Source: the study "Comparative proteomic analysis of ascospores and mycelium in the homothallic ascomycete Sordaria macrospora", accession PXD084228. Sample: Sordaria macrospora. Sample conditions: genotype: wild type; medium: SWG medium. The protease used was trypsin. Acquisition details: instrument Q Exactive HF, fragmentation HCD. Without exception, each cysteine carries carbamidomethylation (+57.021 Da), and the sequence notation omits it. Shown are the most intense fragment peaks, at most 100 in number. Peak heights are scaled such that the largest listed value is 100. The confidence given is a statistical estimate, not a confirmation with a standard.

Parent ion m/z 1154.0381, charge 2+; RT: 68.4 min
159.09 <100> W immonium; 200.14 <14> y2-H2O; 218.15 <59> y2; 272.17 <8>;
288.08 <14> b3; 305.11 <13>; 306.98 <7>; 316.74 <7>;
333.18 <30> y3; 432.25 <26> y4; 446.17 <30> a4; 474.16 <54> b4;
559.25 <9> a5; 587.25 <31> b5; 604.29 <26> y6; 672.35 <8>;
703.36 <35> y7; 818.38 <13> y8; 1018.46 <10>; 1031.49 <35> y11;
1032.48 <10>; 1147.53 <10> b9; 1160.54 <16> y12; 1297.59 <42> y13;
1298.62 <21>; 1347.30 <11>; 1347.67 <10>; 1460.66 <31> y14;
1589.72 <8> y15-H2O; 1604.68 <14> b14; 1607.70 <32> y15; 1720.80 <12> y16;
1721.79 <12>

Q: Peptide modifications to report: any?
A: No, none.

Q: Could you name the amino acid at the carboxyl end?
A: Lysine, written K.

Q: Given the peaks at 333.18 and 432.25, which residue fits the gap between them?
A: Spacing 99.07 -> valine (V), residue mass 99.07.

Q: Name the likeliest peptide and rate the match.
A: DGDWILFYHEGGVDVGDVDAK, almost certain